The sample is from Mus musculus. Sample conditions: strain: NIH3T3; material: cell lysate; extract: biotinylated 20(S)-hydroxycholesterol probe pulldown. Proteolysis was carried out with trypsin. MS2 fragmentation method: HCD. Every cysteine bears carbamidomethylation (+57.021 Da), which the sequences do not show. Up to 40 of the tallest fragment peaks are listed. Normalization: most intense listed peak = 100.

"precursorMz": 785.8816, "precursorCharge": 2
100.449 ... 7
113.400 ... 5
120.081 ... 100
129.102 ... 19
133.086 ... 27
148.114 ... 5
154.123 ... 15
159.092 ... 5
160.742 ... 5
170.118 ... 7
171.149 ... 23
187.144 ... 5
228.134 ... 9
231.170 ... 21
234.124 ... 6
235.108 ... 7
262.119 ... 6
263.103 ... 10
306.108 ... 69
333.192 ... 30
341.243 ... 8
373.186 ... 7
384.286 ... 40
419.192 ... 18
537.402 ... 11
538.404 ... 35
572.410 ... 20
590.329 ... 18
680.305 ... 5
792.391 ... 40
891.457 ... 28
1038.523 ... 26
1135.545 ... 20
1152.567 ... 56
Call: [Carbamyl]-DFINFVSDKEWK
Certainty: 80%
Observed mass: 1569.749 Da
Peak labels:
ion	m/z
imm F	120.081
y1-H2O	129.102
imm W	159.092
internal IN	228.134
internal NF-CO	234.124
internal NF	262.119
b2	306.108
y2	333.192
b3	419.192
y4	590.329
b5	680.305
y6	792.391
y7	891.457
y8	1038.523
y9-NH3	1135.545
y9	1152.567